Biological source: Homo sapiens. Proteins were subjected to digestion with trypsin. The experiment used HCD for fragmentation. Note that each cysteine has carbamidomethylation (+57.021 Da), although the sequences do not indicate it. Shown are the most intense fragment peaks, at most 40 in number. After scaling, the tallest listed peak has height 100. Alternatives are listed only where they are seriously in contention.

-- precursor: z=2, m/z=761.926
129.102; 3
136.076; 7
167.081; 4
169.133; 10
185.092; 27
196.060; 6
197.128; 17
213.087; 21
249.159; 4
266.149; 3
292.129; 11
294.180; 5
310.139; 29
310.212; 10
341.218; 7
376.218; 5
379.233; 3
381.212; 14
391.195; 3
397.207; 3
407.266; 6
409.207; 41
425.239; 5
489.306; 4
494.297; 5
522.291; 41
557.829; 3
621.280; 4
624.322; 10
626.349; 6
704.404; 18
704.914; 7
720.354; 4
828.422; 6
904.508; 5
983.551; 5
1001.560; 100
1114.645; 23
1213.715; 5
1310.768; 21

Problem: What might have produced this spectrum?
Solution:
- DPPVLPTVSQLTQK: 99%

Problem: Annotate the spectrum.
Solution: y3 (376.218) | y4 (489.306) | y8 (904.508) | y9 (1001.560) | y10 (1114.645) | y10(2+) (557.829) | y11 (1213.715) | y12 (1310.768) | b2 (213.087) | b3 (310.139) | b4 (409.207) | b5 (522.291) | y1-H2O (129.102) | y9-H2O (983.551) | b3-H2O (292.129) | b4-H2O (391.195) | a2 (185.092) | a4 (381.212) | a5 (494.297) | internal-PV-CO (169.133) | internal-PV (197.128) | internal-PPV (294.180) | internal-PVL (310.212) | internal-PPVL (407.266) | internal-PTVSQL (626.349)

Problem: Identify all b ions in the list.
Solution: b2, b3, b4 and b5.

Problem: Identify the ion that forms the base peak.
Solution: m/z 1001.560 is assigned as y9, that is, the last 9 residues (PTVSQLTQK), charge 1+.